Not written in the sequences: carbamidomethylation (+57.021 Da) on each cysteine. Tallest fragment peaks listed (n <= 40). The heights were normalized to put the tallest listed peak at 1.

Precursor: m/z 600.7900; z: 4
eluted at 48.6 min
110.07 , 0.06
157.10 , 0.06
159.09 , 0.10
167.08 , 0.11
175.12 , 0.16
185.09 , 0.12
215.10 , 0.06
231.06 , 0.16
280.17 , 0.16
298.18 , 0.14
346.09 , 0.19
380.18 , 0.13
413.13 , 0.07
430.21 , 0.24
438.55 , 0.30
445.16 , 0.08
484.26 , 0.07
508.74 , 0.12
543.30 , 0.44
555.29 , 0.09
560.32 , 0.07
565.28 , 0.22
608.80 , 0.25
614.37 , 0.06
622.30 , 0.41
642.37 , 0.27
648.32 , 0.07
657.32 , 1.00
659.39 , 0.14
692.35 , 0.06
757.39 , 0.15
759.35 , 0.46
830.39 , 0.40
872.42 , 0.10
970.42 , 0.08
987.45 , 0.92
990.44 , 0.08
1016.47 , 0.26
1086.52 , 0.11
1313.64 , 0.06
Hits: {"[Acetyl]-KMEIVDDDVPSLWAHGFQDR": "90%"}
Modified residues: acetylation on the N-terminus
Theoretical neutral mass: 2399.1216 Da
Matched intensity: 67%
Cleavages seen: 8 of 19
Residues whose order the peaks leave open: K1-V9, S11-L12, F17-D19
Interpreted peaks: 110.07: immonium H, 157.10: internal-PS-28, 159.09: immonium W, 167.08: internal-PS-18, 175.12: y(1), 185.09: internal-PS, 215.10: internal-VD, 231.06: internal-DD, 280.17: internal-PSL-18, 298.18: internal-PSL, 346.09: internal-DDD, 380.18: y(6)(2+), 438.55: y(11)(3+), 445.16: internal-VDDD, 484.26: internal-PSLW, 508.74: y(8)(2+), 555.29: internal-PSLWA, 565.28: y(4), 608.80: y(10)(2+), 622.30: y(5), 648.32: y(11)-18(2+), 657.32: y(11)(2+), 692.35: internal-PSLWAH, 759.35: y(6), 830.39: y(7), 970.42: b(8)-18, 1016.47: y(8), 1313.64: y(11)

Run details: The sample is from Homo sapiens. The enzyme used for digestion was trypsin. Ion dissociation was performed by HCD.